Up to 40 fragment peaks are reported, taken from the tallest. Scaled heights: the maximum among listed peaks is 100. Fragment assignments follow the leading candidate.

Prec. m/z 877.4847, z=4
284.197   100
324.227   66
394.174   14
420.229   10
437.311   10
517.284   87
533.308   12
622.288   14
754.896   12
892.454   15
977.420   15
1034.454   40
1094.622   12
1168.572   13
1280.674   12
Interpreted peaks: 284.20 is b3+, 324.23 is internal PIL, 420.23 is y3+, 437.31 is internal PILL, 517.28 is y4+, 1094.62 is y9+, 1280.67 is y10+
Candidates, best first:
#1 GLLVPILLPEKC[Carbamidomethyl]YDQLFVQWDLLHVPC[Carbamidomethyl]LK (confidence 0.60)
#2 something unlisted (confidence 0.40)

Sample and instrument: Organism: Mus musculus. Proteins were subjected to digestion with trypsin. Instrument of acquisition: Q Exactive.